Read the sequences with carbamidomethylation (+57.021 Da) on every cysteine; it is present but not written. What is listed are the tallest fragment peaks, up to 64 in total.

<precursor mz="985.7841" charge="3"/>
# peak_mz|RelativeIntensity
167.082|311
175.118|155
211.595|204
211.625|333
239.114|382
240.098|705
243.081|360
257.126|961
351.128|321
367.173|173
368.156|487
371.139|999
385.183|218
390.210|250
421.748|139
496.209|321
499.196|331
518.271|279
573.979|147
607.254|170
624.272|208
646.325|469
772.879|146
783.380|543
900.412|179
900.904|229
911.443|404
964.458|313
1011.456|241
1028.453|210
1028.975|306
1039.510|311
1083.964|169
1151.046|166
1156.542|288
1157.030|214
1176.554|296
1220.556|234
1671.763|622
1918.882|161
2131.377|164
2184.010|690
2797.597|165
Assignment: [-17.0265]-QMQQQQQQQQQQQQHQQHQQTNR
ID confidence: almost certain
Mods: cyclisation to pyroglutamate on the N-terminus
Molecular formula: C116H183N47O43S
Calculated monoisotopic mass: 2954.3299 Da
Matched intensity: 57%
Bonds covered: 11 of 22
Precursor neutral mass: 2954.330 Da
Order not fixed by the main ion series: Q1-M2, T21-N22
Interpreted peaks: 175.118: y_1 | 243.081: b_2 | 257.126: int(QQ) | 371.139: b_3 | 385.183: int(QQQ) | 390.210: y_3 | 499.196: b_4 | 518.271: y_4 | 646.325: y_5 | 783.380: y_6 | 900.412: y_14-NH3 2+ | 911.443: y_7 | 964.458: y_15-NH3 2+ | 1039.510: y_8 | 1156.542: y_18-NH3 2+ | 1176.554: y_9 | 1220.556: y_19-NH3 2+ | 1671.763: y_13-NH3 | 2184.010: y_17-NH3

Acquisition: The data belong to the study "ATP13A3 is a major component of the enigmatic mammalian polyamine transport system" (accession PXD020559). This sample is of Cricetulus griseus origin. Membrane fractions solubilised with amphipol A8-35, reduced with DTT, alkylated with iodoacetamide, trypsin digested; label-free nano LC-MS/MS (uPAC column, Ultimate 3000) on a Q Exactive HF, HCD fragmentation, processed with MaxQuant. Sample details: strain: CHO cells; material: cells; extract: membrane fraction. Protease used: trypsin. Data acquired on Q Exactive HF. Peaks come from MaxQuant's processed lists, in which most multiply charged fragments are given as 1+.